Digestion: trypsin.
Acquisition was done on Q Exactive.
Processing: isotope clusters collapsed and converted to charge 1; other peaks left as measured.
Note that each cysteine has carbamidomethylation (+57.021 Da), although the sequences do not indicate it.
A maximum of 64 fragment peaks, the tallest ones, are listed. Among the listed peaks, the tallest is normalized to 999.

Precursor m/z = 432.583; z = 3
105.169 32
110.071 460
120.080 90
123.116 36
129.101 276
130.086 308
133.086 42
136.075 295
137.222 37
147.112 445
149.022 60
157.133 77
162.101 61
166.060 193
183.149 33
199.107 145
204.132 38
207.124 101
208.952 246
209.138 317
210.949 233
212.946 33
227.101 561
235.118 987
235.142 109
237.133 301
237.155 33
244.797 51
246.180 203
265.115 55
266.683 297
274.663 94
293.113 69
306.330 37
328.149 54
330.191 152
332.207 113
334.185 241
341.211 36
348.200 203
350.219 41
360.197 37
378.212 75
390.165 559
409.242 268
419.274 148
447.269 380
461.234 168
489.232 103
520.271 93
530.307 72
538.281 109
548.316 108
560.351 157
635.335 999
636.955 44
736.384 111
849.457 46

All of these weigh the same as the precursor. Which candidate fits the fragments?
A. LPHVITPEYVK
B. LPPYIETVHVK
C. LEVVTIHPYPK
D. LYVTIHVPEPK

A, i.e. LPHVITPEYVK. Matched b and y ions per candidate: 10 for A, 2 for B, 1 for C and 1 for D.

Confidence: 0.99
Interpreted peaks: 110.071 Imm-H | 129.101 y1-H2O | 130.086 y1-NH3 | 136.075 Imm-Y | 147.112 y1 | 183.149 a2 | 246.180 y2 | 328.149 int(TPE) | 330.191 b3-H2O | 334.185 int(PHV) | 348.200 b3 | 390.165 int(PEY) | 409.242 y3 | 419.274 a4 | 447.269 b4 | 489.232 int(PEYV) | 520.271 y4-H2O | 538.281 y4 | 548.316 int(PHVIT) | 560.351 b5 | 635.335 y5 | 736.384 y6 | 849.457 y7